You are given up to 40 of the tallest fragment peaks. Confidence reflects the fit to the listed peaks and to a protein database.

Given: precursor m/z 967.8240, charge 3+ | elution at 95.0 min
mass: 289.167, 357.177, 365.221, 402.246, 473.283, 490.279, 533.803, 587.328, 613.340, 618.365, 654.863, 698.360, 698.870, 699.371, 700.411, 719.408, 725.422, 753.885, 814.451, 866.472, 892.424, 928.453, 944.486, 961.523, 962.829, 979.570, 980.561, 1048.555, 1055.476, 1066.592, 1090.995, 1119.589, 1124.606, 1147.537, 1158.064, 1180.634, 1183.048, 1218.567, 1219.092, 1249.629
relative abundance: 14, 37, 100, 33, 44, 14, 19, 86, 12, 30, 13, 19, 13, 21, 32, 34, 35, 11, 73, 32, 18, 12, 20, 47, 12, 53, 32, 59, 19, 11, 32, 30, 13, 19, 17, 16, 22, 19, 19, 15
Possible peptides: {"PPAVPGVTFLSGGQSEEEASFNLNAINR": "firm"}
PTMs: none
Calculated mass: 2900.4305 Da
Matched intensity: 62%
Cleavages seen: 16 of 27
Neutral mass: 2900.450 Da
Cleavage: one end was not made by the enzyme
Order taken from the database: P1-V4, P5-V7, Q14-E18, N27-R28
Annotation:
* 289.167 = y2+
* 402.246 = y3+
* 473.283 = y4+
* 587.328 = y5+
* 700.411 = y6+
* 814.451 = y7+
* 961.523 = y8+
* 1048.555 = y9+
* 1119.589 = y10+
* 365.221 = b4+
* 618.365 = b7+
* 719.408 = b8+
* 866.472 = b9+
* 979.570 = b10+
* 1066.592 = b11+
* 1180.634 = b13+
* 944.486 = y8-NH3+

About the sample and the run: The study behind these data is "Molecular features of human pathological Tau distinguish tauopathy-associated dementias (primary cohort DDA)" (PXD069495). The sample was taken from Homo sapiens. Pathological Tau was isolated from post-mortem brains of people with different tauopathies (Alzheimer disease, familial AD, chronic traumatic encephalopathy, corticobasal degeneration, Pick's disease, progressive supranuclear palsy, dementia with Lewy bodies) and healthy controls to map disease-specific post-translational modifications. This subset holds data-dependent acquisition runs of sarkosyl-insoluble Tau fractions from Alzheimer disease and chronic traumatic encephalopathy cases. The sample: material: cerebral cortex; clinical group: chronic traumatic encephalopathy; extract: sarkosyl-insoluble fraction. The digestion used trypsin. Acquisition instrument: timsTOF Pro.